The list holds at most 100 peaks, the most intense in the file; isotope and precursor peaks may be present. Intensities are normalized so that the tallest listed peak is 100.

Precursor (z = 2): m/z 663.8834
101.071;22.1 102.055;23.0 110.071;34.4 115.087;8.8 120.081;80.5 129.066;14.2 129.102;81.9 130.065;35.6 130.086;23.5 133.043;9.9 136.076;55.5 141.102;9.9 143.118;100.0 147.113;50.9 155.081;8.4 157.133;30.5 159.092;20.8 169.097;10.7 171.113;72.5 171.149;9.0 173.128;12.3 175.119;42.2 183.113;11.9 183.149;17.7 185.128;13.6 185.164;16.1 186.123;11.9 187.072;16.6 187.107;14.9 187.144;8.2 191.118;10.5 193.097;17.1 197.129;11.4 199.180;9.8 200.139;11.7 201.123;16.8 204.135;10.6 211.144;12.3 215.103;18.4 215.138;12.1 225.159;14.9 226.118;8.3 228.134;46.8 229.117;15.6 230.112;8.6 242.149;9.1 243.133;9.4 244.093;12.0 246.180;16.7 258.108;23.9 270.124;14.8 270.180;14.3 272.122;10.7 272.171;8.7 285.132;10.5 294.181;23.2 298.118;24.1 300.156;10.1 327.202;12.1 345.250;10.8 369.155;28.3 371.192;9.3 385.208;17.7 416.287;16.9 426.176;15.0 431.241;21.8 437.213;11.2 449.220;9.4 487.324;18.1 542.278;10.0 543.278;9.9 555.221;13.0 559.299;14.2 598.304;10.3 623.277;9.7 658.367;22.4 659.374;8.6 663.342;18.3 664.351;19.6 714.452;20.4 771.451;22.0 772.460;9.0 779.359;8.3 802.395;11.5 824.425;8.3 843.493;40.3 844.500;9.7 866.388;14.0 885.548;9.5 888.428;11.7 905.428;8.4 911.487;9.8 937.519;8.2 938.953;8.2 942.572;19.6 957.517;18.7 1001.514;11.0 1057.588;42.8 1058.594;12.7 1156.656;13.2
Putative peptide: GIVDVENLAAVVK (0.99)
PTMs: none
Molecular formula: C59H103N15O19
Matched intensity: 32%
Bonds covered: 10 of 12
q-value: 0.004
Specificity: one end was not made by the enzyme
Order not fixed by the main ion series: G1-I2, N7-L8
Interpreted peaks: 143.118 a2, 129.102 y1-H2O, 171.113 b2, 147.113 y1, 1057.588 y10, 843.493 y8, 130.086 y1-NH3, 102.055 Imm-E, 714.452 y7, 487.324 y5, 385.208 b4, 416.287 y4, 246.180 y2, 270.180 b3, 1156.656 y11, 1058.594 y10 iso1, 345.250 y3, 911.487 b9, 844.500 y8 iso1, 242.149 int. AAV

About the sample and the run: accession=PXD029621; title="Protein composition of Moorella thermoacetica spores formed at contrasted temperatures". The biological source of the sample is Moorella thermoacetica ATCC 39073. Peptides were produced with trypsin as the protease. MS2 spectra: HCD, acquired on Exactive Plus.